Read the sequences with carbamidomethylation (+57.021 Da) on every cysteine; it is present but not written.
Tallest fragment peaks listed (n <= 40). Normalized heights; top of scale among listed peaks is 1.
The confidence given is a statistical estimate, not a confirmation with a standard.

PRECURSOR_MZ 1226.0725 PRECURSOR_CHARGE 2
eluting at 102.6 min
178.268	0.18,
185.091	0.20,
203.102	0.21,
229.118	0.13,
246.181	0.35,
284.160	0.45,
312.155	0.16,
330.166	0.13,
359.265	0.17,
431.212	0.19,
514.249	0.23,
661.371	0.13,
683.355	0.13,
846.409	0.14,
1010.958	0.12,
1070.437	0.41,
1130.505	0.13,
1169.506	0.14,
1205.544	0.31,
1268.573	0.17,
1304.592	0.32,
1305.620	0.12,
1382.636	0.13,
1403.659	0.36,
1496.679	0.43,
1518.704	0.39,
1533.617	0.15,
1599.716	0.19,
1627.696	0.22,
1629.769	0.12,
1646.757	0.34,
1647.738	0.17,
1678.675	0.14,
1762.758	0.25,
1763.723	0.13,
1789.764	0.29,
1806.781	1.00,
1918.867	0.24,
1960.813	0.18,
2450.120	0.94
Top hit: TTVETLCQDVVNNMYGGGMIVK and a sodium ion in place of a proton (+21.982 Da), position not fixed by the fragments
Confidence in the match: 90%
Precursor neutral mass: 2450.130 Da
Explained peaks:
178.268	0.18 ?,
185.091	0.20 b2-H2O,
203.102	0.21 b2,
229.118	0.13 internal-VE,
246.181	0.35 y2,
284.160	0.45 b3-H2O,
312.155	0.16 internal-TVE-H2O,
330.166	0.13 internal-TVE,
359.265	0.17 y3,
431.212	0.19 b4,
514.249	0.23 b5-H2O,
661.371	0.13 y7,
683.355	0.13 ?,
846.409	0.14 ?,
1010.958	0.12 y18(2+),
1070.437	0.41 b9,
1130.505	0.13 ?,
1169.506	0.14 b10,
1205.544	0.31 ?,
1268.573	0.17 b11,
1304.592	0.32 ?,
1305.620	0.12 ?,
1382.636	0.13 b12,
1403.659	0.36 ?,
1496.679	0.43 b13,
1518.704	0.39 y14,
1533.617	0.15 ?,
1599.716	0.19 a14,
1627.696	0.22 b14,
1629.769	0.12 ?,
1646.757	0.34 y15,
1647.738	0.17 ?,
1678.675	0.14 ?,
1762.758	0.25 ?,
1763.723	0.13 ?,
1789.764	0.29 y16-NH3,
1806.781	1.00 y16,
1918.867	0.24 ?,
1960.813	0.18 ?,
2450.120	0.94 ?

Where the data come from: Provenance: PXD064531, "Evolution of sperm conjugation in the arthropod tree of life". Sample details: organism: Cuerna striata; material: spermatostyles (pooled from several males); extract: SDS-PAGE gel slice, in-gel tryptic digest; fraction: gel slice 4. The proteins underwent trypsin digestion. The experiment used Orbitrap Fusion Lumos as its mass spectrometer.